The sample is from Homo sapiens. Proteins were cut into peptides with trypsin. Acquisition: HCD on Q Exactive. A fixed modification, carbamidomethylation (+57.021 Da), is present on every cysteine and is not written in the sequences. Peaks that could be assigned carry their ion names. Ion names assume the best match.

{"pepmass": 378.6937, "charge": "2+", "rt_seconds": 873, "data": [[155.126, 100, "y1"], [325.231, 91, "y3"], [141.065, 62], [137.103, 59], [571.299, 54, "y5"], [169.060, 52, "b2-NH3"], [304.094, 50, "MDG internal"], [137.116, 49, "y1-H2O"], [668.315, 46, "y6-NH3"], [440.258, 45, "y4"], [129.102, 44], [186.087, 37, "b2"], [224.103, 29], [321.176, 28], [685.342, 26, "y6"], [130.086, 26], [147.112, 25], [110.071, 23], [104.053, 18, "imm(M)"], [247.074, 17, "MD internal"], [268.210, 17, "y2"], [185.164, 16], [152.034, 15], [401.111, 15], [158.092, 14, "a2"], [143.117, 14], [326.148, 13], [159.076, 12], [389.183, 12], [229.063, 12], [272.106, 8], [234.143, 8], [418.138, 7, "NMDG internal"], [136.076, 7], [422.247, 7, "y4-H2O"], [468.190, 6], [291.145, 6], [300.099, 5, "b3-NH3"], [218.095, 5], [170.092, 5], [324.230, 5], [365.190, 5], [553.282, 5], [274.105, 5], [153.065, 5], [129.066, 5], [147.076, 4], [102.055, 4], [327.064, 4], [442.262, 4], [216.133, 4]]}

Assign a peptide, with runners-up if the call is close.
ANMDGLK[Label:13C(6)15N(2)] [99%]

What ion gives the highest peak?
Identity of m/z 155.126: y1 - the last residue (K), charge 1+.

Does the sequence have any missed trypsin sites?
None present.

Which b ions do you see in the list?
b2.